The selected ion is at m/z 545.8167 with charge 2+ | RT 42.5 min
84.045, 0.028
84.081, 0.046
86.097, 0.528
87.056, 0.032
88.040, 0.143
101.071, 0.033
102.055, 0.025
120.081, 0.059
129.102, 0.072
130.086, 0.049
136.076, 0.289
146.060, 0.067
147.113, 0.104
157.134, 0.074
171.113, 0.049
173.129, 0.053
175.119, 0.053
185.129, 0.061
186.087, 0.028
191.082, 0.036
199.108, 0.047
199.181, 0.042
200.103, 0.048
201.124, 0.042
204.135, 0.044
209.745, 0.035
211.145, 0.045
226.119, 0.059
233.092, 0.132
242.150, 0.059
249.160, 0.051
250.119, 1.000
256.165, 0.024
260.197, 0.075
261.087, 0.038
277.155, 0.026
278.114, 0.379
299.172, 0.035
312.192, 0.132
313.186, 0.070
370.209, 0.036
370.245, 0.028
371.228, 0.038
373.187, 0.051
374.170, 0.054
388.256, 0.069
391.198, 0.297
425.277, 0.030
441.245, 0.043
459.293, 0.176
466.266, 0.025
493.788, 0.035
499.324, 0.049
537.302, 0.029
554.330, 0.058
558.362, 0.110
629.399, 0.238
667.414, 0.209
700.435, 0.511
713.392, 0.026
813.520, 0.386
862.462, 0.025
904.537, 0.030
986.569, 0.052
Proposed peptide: NYLAAVAQLK (confident, 99%)
Calculated mass: 1089.6182 Da | Intensity explained: 76% | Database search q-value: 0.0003 | Source protein: Slr0105 protein (slr0105, Q55876) | Protein positions: 96-105
Fragment matches:
84.045	Q-NH3 immonium
84.081	K-NH3 immonium
86.097	L/I immonium
87.056	a1
101.071	Q immonium
129.102	y1-H2O
130.086	y1-NH3
136.076	Y immonium
147.113	y1
157.134	int LA-CO
171.113	int AV
185.129	int LA
200.103	int AQ
242.150	int QL
249.160	int YL-CO
250.119	a2
256.165	int LAA
260.197	y2
261.087	b2-NH3
277.155	int YL
278.114	b2
299.172	int VAQ
313.186	int AQL
370.209	int AVAQ
370.245	y3-H2O
371.228	y3-NH3
373.187	b3-H2O
374.170	b3-NH3
388.256	y3
391.198	b3
459.293	y4
537.302	p-NH3++
558.362	y5
629.399	y6
700.435	y7
813.520	y8

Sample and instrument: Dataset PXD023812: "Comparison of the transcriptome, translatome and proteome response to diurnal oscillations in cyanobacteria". The specimen is from Synechocystis sp. PCC 6803 substr. GT-I. The sample: strain: PCC 6803 substrain GT-I; material: cells; medium: BG-11; setting: turbidostat photobioreactor, artificial day-night light regime, 7% CO2. The protease here was trypsin. These are HCD spectra acquired on Q Exactive HF.